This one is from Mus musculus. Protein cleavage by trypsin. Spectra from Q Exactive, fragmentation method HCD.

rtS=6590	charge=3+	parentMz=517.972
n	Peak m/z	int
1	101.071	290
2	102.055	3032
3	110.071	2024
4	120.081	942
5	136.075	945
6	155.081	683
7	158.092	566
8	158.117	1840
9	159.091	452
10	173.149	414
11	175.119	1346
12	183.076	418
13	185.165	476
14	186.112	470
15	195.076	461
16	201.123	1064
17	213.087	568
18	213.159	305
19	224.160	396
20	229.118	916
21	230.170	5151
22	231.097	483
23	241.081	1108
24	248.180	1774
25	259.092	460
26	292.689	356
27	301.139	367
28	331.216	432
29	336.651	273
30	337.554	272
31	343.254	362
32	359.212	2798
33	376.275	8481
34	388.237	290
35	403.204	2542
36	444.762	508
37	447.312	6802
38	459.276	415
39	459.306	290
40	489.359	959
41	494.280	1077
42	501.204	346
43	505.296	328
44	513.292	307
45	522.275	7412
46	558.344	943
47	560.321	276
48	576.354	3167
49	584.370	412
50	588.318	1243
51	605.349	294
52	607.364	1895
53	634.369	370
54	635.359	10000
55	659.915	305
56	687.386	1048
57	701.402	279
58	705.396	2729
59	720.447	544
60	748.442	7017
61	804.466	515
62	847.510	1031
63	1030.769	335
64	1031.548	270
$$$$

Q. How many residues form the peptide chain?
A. Residue count: 9.

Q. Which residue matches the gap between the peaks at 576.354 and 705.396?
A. Taking the difference yields 129.042, in agreement with glutamate (E), residue mass 129.043.

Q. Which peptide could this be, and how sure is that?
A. (tmt)-EYILVEEAK(tmt) [0.99]

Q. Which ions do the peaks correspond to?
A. 102.055 -> imm. E, 136.075 -> imm. Y, 185.165 -> internal-LV-CO, 201.123 -> internal-VE-CO, 213.159 -> internal-LV, 224.160 -> y2(2+), 229.118 -> internal-VE, 230.170 -> cleaved tag, 231.097 -> internal-EE-CO, 241.081 -> internal-EE-H2O, 259.092 -> internal-EE, 331.216 -> a1, 359.212 -> b1, 376.275 -> y1, 447.312 -> y2, 459.276 -> y6(2+), 494.280 -> a2, 522.275 -> b2, 558.344 -> y3-H2O, 576.354 -> y3, 607.364 -> a3, 635.359 -> b3, 687.386 -> y4-H2O, 705.396 -> y4, 720.447 -> a4, 748.442 -> b4, 804.466 -> y5, 847.510 -> b5

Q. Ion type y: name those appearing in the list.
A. y1, y2, y3, y4, y5 and y6.

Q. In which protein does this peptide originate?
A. Prolyl 4-hydroxylase subunit alpha-2 (P4ha2, Q60716), residues 48 to 56.

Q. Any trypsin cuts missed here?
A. Missed cleavages: none.

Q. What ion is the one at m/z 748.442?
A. At m/z 748.442: b4, corresponding to the first 4 residues (EYIL), charge 1+.